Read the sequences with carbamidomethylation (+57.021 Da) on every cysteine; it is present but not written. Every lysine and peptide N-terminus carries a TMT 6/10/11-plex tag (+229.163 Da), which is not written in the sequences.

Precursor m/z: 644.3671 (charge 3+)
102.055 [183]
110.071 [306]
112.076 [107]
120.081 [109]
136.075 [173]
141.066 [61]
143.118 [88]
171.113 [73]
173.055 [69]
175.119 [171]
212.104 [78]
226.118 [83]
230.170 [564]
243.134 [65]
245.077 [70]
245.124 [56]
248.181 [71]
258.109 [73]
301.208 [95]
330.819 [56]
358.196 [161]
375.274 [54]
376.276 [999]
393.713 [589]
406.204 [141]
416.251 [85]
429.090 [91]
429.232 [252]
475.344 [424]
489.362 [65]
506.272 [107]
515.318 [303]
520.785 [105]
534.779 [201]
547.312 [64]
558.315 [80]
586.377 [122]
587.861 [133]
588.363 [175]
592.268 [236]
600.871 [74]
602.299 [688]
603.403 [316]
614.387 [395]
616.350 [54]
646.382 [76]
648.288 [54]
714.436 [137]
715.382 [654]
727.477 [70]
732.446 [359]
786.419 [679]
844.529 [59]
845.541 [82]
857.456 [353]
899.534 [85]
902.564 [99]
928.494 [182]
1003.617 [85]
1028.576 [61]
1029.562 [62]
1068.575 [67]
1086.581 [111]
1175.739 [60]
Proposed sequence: ADADLAAATGLEQVK - high, 99%
PTMs: only the fixed ones | Formula: C78[13C]8H145N19[15N]2O28 | Calculated monoisotopic mass: 1930.0777 Da | Precursor error: +0.9 ppm | Share of listed intensity explained: 51% | Cleavages seen: 10 of 14 | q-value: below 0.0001 | Measured neutral mass: 1930.079 Da | Residues whose order the peaks leave open: D2-D4, T9-L11
Annotated peaks: {"102.055": "immonium E", "143.118": "int. GL-CO", "171.113": "int. GL", "230.170": "tag ion", "243.134": "int. LE", "258.109": "int. EQ", "301.208": "b1", "376.276": "y1", "475.344": "y2", "586.377": "y3-NH3", "602.299": "b4", "603.403": "y3", "714.436": "y4-H2O", "715.382": "b5", "732.446": "y4", "786.419": "b6", "857.456": "b7", "928.494": "b8"}

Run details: The sample derives from Rattus norvegicus. Recorded for this sample: strain: INS-1E; material: cell lysate; medium: Krebs-Ringer bicarbonate HEPES buffer; multiplexed conditions: high glucose 16.7 mM and low glucose 2.5 mM at 5, 30 and 60 min. The sample was digested using trypsin. Mass spectrometer: LTQ Orbitrap Elite.